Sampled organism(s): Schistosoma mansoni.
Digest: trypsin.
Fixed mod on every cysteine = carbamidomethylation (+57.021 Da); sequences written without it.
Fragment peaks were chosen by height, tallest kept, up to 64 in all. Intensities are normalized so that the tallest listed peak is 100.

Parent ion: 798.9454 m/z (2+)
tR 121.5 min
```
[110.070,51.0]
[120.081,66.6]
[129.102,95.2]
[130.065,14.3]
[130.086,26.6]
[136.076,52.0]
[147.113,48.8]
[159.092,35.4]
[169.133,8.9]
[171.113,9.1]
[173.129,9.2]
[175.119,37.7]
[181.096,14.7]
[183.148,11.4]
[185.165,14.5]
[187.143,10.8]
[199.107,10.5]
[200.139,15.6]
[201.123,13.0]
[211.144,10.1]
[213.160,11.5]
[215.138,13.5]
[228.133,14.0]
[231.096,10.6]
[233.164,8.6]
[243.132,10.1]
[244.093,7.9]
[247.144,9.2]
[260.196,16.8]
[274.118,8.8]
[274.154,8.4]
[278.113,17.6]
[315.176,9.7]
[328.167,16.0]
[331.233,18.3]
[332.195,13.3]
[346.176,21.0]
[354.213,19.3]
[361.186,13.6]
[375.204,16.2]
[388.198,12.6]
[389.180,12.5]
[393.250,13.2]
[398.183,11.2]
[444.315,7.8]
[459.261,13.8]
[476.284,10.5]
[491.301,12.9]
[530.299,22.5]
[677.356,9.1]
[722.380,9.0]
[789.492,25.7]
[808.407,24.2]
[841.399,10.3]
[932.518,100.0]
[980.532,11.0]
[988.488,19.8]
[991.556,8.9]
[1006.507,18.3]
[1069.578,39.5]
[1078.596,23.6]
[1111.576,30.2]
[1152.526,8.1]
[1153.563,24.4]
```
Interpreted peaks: y1 at 147.11 | y2 at 260.20 | y3 at 331.23 | y4 at 444.32 | y7 at 789.49 | y9 at 991.56 | y10 at 1078.60 | b6 at 677.36 | b7 at 808.41 | b9 at 1006.51 | b10 at 1153.56 | y1-H2O at 129.10 | y1-NH3 at 130.09 | b2-H2O at 274.15 | b3-H2O at 388.20 | b3-NH3 at 389.18 | b9-H2O at 988.49 | int(PTF-H2O) at 328.17 | int(FIA) at 332.20 | int(PTF) at 346.18 | int(PTFI) at 459.26 | int(PTFIA) at 530.30 | Imm-F at 120.08 | Imm-Y at 136.08
Putative IDs:
  KYNISAMPTFIAIK, 99%
Chemical formula: C75H121N17O19S
Calculated monoisotopic mass: 1595.8745 Da
Precursor error: +1.1 ppm
Explained intensity: 47%
Backbone bonds with an ion: 9 of 13
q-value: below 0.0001
Protein: Thioredoxin (Q8T9N5)
Residues the ladder does not order: K1-I4, P8-T9